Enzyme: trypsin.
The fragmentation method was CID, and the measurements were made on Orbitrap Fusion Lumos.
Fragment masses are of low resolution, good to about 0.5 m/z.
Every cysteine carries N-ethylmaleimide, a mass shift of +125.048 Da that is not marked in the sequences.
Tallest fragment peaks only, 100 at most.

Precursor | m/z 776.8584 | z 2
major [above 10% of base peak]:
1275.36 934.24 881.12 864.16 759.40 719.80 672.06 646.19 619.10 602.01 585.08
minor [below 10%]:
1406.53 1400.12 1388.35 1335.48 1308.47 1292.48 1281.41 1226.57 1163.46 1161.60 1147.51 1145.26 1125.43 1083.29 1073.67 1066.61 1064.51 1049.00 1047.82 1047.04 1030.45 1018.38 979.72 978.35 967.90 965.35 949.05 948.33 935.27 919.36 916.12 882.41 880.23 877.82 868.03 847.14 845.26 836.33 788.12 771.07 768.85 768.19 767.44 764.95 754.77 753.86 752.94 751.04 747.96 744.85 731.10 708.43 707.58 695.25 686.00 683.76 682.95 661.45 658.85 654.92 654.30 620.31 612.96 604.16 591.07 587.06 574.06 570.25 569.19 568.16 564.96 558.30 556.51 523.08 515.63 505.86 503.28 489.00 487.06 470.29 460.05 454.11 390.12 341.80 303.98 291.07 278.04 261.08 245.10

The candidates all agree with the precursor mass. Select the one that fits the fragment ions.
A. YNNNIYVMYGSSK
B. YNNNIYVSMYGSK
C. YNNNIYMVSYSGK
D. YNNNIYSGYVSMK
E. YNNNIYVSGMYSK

YNNNIYVSMYGSK, choice B. Matched b and y ions by option: 12 for A, 15 for B, 12 for C, 10 for D and 13 for E.

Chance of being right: 99%
Peaks accounted for: 291.07 y3, 454.11 y4, 585.08 y5, 672.06 y6, 771.07 y7, 934.24 y8, 1047.04 y9, 1161.60 y10, 1275.36 y11, 278.04 b2, 505.86 b4, 619.10 b5, 881.12 b7, 1406.53 b12, 916.12 y8-H2O, 489.00 b4-NH3, 602.01 b5-NH3, 864.16 b7-NH3, 1388.35 b12-H2O, 591.07 a5, 767.44 prec-H2O++, 935.27 y8 13C